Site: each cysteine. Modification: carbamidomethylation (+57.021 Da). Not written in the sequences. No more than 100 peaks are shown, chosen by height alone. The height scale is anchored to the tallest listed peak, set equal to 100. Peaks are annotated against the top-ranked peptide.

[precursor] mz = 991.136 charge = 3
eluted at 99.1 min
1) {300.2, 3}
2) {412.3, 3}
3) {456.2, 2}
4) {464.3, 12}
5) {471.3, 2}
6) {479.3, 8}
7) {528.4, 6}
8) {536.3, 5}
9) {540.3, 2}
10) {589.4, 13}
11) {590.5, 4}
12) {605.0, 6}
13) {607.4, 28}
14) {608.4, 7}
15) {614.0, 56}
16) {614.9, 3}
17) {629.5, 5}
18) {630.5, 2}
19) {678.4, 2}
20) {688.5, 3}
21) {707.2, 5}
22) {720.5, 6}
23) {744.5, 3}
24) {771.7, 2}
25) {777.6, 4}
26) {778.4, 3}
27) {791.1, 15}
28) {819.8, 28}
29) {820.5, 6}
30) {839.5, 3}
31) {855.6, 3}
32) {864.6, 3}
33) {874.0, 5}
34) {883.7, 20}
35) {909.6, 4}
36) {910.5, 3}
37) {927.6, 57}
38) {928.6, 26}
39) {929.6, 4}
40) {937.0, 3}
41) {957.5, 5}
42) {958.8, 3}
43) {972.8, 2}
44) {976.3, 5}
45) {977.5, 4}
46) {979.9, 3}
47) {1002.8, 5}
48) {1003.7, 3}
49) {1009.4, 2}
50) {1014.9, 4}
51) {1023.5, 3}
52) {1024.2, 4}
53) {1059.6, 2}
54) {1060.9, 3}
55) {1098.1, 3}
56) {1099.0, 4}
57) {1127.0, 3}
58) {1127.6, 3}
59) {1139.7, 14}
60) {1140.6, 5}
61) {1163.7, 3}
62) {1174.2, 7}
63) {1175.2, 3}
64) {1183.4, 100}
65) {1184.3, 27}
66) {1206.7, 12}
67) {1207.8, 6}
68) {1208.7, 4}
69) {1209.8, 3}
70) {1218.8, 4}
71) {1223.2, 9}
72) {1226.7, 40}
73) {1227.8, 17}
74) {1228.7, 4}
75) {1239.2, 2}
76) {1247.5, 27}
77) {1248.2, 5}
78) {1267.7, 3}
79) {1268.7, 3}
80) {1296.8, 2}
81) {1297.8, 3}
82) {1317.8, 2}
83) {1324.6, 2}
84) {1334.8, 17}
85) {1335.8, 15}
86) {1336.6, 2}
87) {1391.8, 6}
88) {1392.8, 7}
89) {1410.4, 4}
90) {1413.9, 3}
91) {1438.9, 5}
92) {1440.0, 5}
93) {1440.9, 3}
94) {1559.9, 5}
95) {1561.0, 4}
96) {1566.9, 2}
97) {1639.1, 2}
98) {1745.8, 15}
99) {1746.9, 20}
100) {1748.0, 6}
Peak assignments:
| m/z | ion |
|---|---|
| 464.3 | y10(2+) |
| 471.3 | y5 |
| 479.3 | b6 |
| 528.4 | y6 |
| 536.3 | b7 |
| 589.4 | b8-H2O |
| 590.5 | b8-H2O iso1 |
| 607.4 | b8 |
| 608.4 | b8 iso1 |
| 614.0 | y13(2+) |
| 629.5 | y7 |
| 630.5 | y7 iso1 |
| 678.4 | y14(2+) |
| 720.5 | b9 |
| 777.6 | b10 |
| 791.1 | y17(2+) |
| 819.8 | y18(2+) |
| 883.7 | y19(2+) |
| 927.6 | y10 |
| 928.6 | y10 iso1 |
| 1059.6 | b13 |
| 1098.1 | y23(2+) |
| 1183.4 | y25(2+) |
| 1206.7 | b14 |
| 1207.8 | b14 iso1 |
| 1218.8 | y26(2+) |
| 1226.7 | y13 |
| 1227.8 | y13 iso1 |
| 1247.5 | y27(2+) |
| 1296.8 | y28(2+) |
| 1334.8 | b15 |
| 1335.8 | b15 iso1 |
| 1391.8 | b16 |
| 1392.8 | b16 iso1 |
| 1559.9 | b18 |
| 1561.0 | b18 iso1 |
| 1745.8 | b20 |
| 1746.9 | b20 iso1 |
Peptide call: GPPGAVGAP(ox)GPQGFQGPAGEP(ox)GEP(ox)GQTGPAGAR
Confidence: more likely than not
Measured neutral mass: 2970.386 Da

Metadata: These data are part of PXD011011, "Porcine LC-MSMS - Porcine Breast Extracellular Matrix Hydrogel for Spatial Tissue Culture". Origin (species): Sus scrofa domesticus. Sample conditions: material: decellularized breast fatty tissue extracellular matrix. The digesting enzyme was trypsin. Acquired on LTQ Orbitrap Elite. Low-resolution MS/MS; allow 0.5 m/z on fragment masses.